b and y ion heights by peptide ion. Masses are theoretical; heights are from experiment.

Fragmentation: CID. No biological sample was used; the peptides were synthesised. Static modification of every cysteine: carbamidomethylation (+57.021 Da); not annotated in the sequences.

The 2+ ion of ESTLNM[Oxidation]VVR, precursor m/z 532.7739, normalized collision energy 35
634.334	999 <y(5)>
175.119	509 <y(1)>
274.187	360 <y(2)>
424.737	360 <y(7)^2>
520.291	310 <y(4)>
373.256	270 <y(3)>
747.418	120 <y(6)>
374.213	110 <y(6)^2>
848.466	110 <y(7)>
890.429	80 <b(8)>
318.130	40 <b(3)>
431.214	40 <b(4)>
468.253	40 <y(8)^2>
791.360	30 <b(7)>
217.082	20 <b(2)>
692.292	20 <b(6)>

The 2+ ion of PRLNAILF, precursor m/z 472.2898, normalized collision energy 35
389.750	999 <b(7)^2>
665.409	899 <b(6)>
778.493	899 <b(7)>
279.170	569 <y(2)>
166.086	350 <y(1)>
463.292	270 <y(4)>
333.208	150 <b(6)^2>
552.325	50 <b(5)>
367.245	30 <b(3)>
254.161	20 <b(2)>
392.254	20 <y(3)>
481.288	20 <b(4)>
690.419	10 <y(6)>

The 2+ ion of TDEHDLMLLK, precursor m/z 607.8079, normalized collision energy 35
732.432	999 <y(6)>
499.771	954 <y(8)^2>
955.419	726 <b(8)>
435.249	704 <y(7)^2>
869.491	681 <y(7)>
1068.503	590 <b(9)>
557.284	454 <y(9)^2>
617.405	409 <y(5)>
842.335	409 <b(7)>
504.321	318 <y(4)>
998.534	272 <y(8)>
373.281	250 <y(3)>
598.210	250 <b(5)>
260.197	227 <y(2)>
711.294	204 <b(6)>
483.183	182 <b(4)>
217.082	114 <b(2)>
346.124	68 <b(3)>
478.213	68 <b(8)^2>
534.755	23 <b(9)^2>

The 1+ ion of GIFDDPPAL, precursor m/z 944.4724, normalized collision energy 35
397.245	999 <y(4)>
813.378	629 <b(8)>
774.367	140 <y(7)>
512.271	100 <y(5)>
645.288	100 <b(6)>
300.192	60 <y(3)>
627.298	60 <y(6)>
742.341	30 <b(7)>

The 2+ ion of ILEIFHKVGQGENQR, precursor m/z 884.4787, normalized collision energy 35
788.365	999 <y(7)>
1015.528	619 <y(9)>
1152.587	569 <y(10)>
753.429	400 <b(6)>
980.593	320 <b(8)>
771.395	270 <y(13)^2>
1299.655	230 <y(11)>
603.284	220 <y(5)>
1465.780	210 <b(13)>
706.873	180 <y(12)^2>
576.797	170 <y(10)^2>
303.178	160 <y(2)>
1165.673	150 <b(10)>
650.331	140 <y(11)^2>
417.220	130 <y(3)>
887.433	110 <y(8)>
356.218	100 <b(3)>
731.343	100 <y(6)>
827.937	90 <y(14)^2>
1037.614	80 <b(9)>
1351.737	80 <b(12)>
616.370	70 <b(5)>
1593.838	70 <b(14)>
546.263	50 <y(4)>
1222.694	50 <b(11)>
469.302	40 <b(4)>
508.268	40 <y(9)^2>
1412.739	40 <y(12)>
797.423	30 <b(14)^2>
441.266	20 <b(7)^2>
611.851	20 <b(11)^2>
1541.782	10 <y(13)>

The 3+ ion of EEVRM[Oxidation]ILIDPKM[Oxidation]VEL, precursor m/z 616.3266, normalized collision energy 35
858.439	999 <b(14)^2>
793.918	250 <b(13)^2>
859.465	230 <y(14)^2>
558.292	110 <b(9)^2>
593.841	110 <y(10)^2>
444.236	90 <b(7)^2>
732.396	80 <y(6)>
500.778	70 <b(8)^2>
606.818	60 <b(10)^2>
794.944	60 <y(13)^2>
847.423	60 <y(7)>
744.383	50 <b(12)^2>
960.507	40 <y(8)>
366.702	30 <y(6)^2>
480.757	30 <y(8)^2>
887.466	30 <b(7)>
1000.550	30 <b(8)>
1115.577	30 <b(9)>
261.145	20 <y(2)>
745.409	20 <y(12)^2>
774.381	20 <b(6)>
387.694	10 <b(6)^2>
424.215	10 <y(7)^2>
537.299	10 <y(9)^2>
661.297	10 <b(5)>

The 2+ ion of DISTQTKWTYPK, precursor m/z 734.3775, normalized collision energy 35
620.322	999 <y(10)^2>
676.864	849 <y(11)^2>
694.356	500 <y(5)>
1224.589	480 <b(10)>
923.499	390 <y(7)>
244.166	280 <y(2)>
1239.637	240 <y(10)>
576.806	220 <y(9)^2>
822.451	200 <y(6)>
407.229	170 <y(3)>
1051.557	170 <y(8)>
508.277	160 <y(4)>
1061.526	160 <b(9)>
960.479	140 <b(8)>
1152.605	120 <y(9)>
646.304	90 <b(6)>
774.399	40 <b(7)>
229.118	30 <b(2)>
316.150	30 <b(3)>
526.282	30 <y(8)^2>
661.325	30 <b(11)^2>
545.257	20 <b(5)>

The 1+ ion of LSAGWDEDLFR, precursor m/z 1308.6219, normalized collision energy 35
679.341	999 <y(5)>
435.271	549 <y(3)>
1108.506	310 <y(9)>
550.298	250 <y(4)>
1037.469	140 <y(8)>
794.368	100 <y(6)>
1195.538	70 <y(10)>
874.358	60 <b(8)>
980.447	60 <y(7)>
759.331	40 <b(7)>
987.442	40 <b(9)>
1134.510	40 <b(10)>
515.261	20 <b(5)>
630.288	10 <b(6)>

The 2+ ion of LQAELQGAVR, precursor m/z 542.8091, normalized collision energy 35
843.468	999 <y(8)>
242.150	290 <b(2)>
402.246	210 <y(4)>
772.431	200 <y(7)>
643.389	180 <y(6)>
530.305	170 <y(5)>
313.187	80 <b(3)>
442.230	80 <b(4)>
486.267	80 <y(9)^2>
683.372	80 <b(6)>
274.187	50 <y(2)>
910.499	50 <b(9)>
555.314	40 <b(5)>
175.119	30 <y(1)>
811.431	30 <b(8)>
345.224	20 <y(3)>
740.394	20 <b(7)>
422.238	10 <y(8)^2>

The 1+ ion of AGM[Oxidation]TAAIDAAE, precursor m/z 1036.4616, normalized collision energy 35
889.408	999 <b(10)>
818.371	539 <b(9)>
632.307	260 <b(7)>
747.334	210 <b(8)>
519.223	100 <b(6)>
589.283	50 <y(6)>
761.368	30 <y(8)>
908.403	30 <y(9)>
448.186	20 <b(5)>
660.320	20 <y(7)>
518.246	10 <y(5)>

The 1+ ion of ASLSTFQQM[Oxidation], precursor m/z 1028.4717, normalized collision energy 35
863.426	999 <b(8)>
569.239	649 <y(4)>
757.319	569 <y(6)>
870.403	559 <y(7)>
422.170	549 <y(3)>
735.367	509 <b(7)>
670.286	480 <y(5)>
607.309	150 <b(6)>
294.112	80 <y(2)>
957.435	80 <y(8)>
460.240	40 <b(5)>
359.193	30 <b(4)>